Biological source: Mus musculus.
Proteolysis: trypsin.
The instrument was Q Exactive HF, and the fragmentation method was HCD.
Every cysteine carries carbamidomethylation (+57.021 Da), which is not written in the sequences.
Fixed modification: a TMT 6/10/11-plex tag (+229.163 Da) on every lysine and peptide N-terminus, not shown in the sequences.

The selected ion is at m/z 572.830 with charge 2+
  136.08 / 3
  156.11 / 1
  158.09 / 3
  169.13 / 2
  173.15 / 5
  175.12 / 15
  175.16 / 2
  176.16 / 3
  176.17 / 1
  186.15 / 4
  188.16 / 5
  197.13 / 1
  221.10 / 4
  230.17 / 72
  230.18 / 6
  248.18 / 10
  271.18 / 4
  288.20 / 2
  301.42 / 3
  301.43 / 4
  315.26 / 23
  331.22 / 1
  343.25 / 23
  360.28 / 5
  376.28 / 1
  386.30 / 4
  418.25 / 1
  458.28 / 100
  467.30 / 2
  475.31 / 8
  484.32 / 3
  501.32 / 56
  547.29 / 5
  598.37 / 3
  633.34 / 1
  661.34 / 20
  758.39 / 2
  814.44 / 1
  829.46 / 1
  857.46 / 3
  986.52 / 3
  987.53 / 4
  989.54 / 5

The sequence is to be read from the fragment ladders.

The precursor at m/z 572.830, charge 2+, has a neutral mass of 1143.645 Da.

From a start of water plus a proton (19.018), the y ions read from the C-terminal end:
y1 175.12: +156.10 = R
y2 288.20: +113.08 = L/I
y4 484.32: +196.12 = a gap (could be P + V, in either order)
y5 598.37: +114.05 = N
y7 814.44: +216.07 = a gap (could be D + T, or E + S, in either order)
Difference between MH+ and the last y ion: 330.21 = T with the terminal +229.16

b ladder, starting at 1.007 for a proton, read from the N-terminus:
b1 331.22: +330.21 = T with the terminal +229.16
b2 418.25: +87.03 = S
b3 547.29: +129.04 = E
b4 661.34: +114.05 = N
b5 758.39: +97.05 = P
b6 857.46: +99.07 = V
MH+ minus water minus the last b ion: 269.18 = a gap (could be L/I + R, in either order)

The peptide TSENPVIR is the match, with a theoretical mass of 1143.645 Da. Note that the steps do not separate L from I.

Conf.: 99%
What each peak is: 230.17 = cleaved tag; 661.34 = b4; 175.12 = y1; 547.29 = b3; 271.18 = y2-NH3; 857.46 = b6; 484.32 = y4; 158.09 = y1-NH3; 598.37 = y5; 467.30 = y4-NH3; 758.39 = b5; 288.20 = y2; 331.22 = b1; 418.25 = b2; 633.34 = a4; 814.44 = y7; 829.46 = a6